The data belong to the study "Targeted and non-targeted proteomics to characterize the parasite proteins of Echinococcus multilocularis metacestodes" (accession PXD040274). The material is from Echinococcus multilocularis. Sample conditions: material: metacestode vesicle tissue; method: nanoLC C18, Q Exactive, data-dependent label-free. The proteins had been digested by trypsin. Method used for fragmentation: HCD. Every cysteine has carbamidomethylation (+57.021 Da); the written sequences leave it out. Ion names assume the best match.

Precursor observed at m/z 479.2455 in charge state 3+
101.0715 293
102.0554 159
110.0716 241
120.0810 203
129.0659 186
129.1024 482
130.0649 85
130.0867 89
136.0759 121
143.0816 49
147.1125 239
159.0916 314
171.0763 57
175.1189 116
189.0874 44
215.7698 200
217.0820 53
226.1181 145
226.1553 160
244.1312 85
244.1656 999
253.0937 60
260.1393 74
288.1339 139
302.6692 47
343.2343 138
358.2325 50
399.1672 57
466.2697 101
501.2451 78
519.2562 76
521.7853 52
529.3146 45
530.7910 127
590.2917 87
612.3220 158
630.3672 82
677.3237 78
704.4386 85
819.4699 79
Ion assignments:
y(1) +K	147.1125
y(2) +P	244.1656
y(3) +V	343.2343
y(4) +W	529.3146
y(5) +T	630.3672
b(2) +GA	129.0659
b(5) +DKF	519.2562
b(6) +A	590.2917
b(7) +S	677.3237
y(1)-H2O	129.1024
y(1)-NH3	130.0867
y(2)-H2O	226.1553
b(5)-H2O	501.2451
a(2)	101.0715
internal-SE-CO	189.0874
internal-SE	217.0820
internal-DK	244.1312
internal-TW-CO	260.1393
internal-TW	288.1339
imm(E)	102.0554
imm(F)	120.0810
imm(W)	159.0916
Call: GADKFASETWVPK 0.99
Modifications: none
Formula: C66H98N16O20
Monoisotopic mass: 1434.7143 Da
Matched intensity: 69%
Cleavages seen: 9 of 12
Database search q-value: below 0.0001
Organism: Echinococcus multilocularis
Observed mass: 1434.715 Da